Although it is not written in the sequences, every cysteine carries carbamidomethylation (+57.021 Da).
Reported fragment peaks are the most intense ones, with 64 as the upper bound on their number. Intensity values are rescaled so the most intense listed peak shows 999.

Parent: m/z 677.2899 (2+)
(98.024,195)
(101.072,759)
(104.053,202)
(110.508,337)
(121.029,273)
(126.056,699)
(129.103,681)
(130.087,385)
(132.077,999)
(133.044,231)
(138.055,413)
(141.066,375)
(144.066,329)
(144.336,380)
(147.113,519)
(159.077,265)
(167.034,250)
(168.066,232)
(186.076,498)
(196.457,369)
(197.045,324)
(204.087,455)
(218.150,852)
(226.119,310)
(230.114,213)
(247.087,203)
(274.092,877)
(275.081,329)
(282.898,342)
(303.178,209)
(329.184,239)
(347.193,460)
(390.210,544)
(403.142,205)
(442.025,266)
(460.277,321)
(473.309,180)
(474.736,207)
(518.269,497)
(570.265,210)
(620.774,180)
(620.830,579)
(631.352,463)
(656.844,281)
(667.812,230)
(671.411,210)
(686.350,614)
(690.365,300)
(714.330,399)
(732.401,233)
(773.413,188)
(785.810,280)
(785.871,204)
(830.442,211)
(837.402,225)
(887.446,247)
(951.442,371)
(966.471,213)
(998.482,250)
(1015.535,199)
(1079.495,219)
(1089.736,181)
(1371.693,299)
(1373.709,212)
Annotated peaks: y1 at 147.113, y2 at 218.150, y3 at 347.193, y4 at 460.277, y6 at 690.365, y7 at 837.402, y8 at 951.442, y9 at 1079.495, b2 at 275.081, b3 at 403.142, y1-H2O at 129.103, y1-NH3 at 130.087, y3-H2O at 329.184, y8-CH4SO at 887.446, a2 at 247.087, immonium Q at 101.072, immonium M at 104.053, immonium C(cam) at 133.044
Possible peptides:
1) NCQNM[+15.9949]TEIEAK 99%
PTMs: oxidation on M5
Formula: C52H88N16O22S2
Theoretical neutral mass: 1352.5701 Da
Mass error: -3.5 ppm
Matched intensity: 30%
Bond coverage: 8 of 10
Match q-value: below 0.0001
Protein match: Talin 1 (TLN1, A0A671YKR0)
Position in protein: 292-302
Species: Sparus aurata
Measured neutral mass: 1352.565 Da
Order taken from the database: N1-C2, T6-E7

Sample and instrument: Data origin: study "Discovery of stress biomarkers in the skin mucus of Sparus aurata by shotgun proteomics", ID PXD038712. The material is from Sparus aurata. Sample conditions: material: skin mucus; treatment: hypoxia. Digestion protease: trypsin. Run on Q Exactive.